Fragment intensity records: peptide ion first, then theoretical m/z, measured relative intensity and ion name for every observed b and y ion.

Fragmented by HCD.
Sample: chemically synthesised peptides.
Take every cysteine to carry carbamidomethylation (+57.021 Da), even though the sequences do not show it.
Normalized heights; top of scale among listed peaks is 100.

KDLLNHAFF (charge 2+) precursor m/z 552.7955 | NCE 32
166.086 [20] [y1] 244.129 [10] [b2] 313.155 [41] [y2] 357.213 [7] [b3]
361.203 [100] [b6 2+] 396.722 [72] [b7 2+] 470.256 [16] [b8 2+] 521.251 [10] [y4]
584.340 [12] [b5] 635.294 [8] [y5] 721.399 [25] [b6] 748.378 [7] [y6]
792.436 [33] [b7] 861.462 [8] [y7] 939.505 [4] [b8] 976.489 [13] [y8]

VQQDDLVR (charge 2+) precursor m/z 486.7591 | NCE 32
175.119 [17] [y1] 228.134 [28] [b2] 274.187 [9] [y2] 356.193 [1] [b3]
387.271 [16] [y3] 437.225 [3] [y7 2+] 502.298 [19] [y4] 617.325 [29] [y5]
745.384 [100] [y6] 873.442 [8] [y7]

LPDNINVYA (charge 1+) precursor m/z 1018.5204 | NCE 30
211.144 [9] [b2] 326.171 [6] [b3] 440.214 [100] [b4] 553.298 [33] [b5]
667.341 [31] [b6] 766.409 [34] [b7] 905.436 [6] [y8]

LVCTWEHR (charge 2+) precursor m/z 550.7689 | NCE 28
175.119 [8] [y1] 213.160 [26] [b2] 312.178 [14] [y2] 373.190 [10] [b3]
441.220 [11] [y3] 444.693 [95] [y6 2+] 474.238 [2] [b4] 494.227 [34] [y7 2+]
627.300 [21] [y4] 728.347 [34] [y5] 888.378 [100] [y6] 926.419 [2] [b7]
987.447 [5] [y7]

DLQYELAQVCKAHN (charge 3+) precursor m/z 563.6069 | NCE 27
133.061 [3] [y1] 229.118 [35] [b2] 270.120 [6] [y2] 315.145 [1] [y5 2+]
341.157 [3] [y3] 357.177 [18] [b3] 364.679 [3] [y6 2+] 428.708 [6] [y7 2+]
464.227 [19] [y8 2+] 469.252 [3] [y4] 520.240 [3] [b4] 520.769 [25] [y9 2+]
585.290 [32] [y10 2+] 629.282 [11] [y5] 649.283 [2] [b5] 666.822 [100] [y11 2+]
728.351 [10] [y6] 730.851 [47] [y12 2+] 856.409 [7] [y7] 927.447 [6] [y8]
1040.531 [3] [y9] 1169.573 [1] [y10]

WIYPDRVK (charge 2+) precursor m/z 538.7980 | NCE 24
147.113 [3] [y1] 300.171 [54] [b2] 307.685 [1] [y5 2+] 389.216 [26] [y6 2+]
402.282 [4] [y3] 445.758 [3] [y7 2+] 463.234 [11] [b3] 517.309 [1] [y4]
614.362 [56] [y5] 777.425 [100] [y6] 890.509 [8] [y7] 930.483 [2] [b7]

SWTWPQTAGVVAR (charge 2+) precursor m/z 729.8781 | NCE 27
246.156 [1] [y2] 274.119 [14] [b2] 345.224 [2] [y3] 375.166 [18] [b3]
449.759 [22] [y9 2+] 501.314 [3] [y5] 542.799 [12] [y10 2+] 561.246 [2] [b4]
572.352 [3] [y6] 673.399 [4] [y7] 801.458 [4] [y8] 898.510 [100] [y9]
1084.590 [12] [y10] 1185.637 [10] [y11]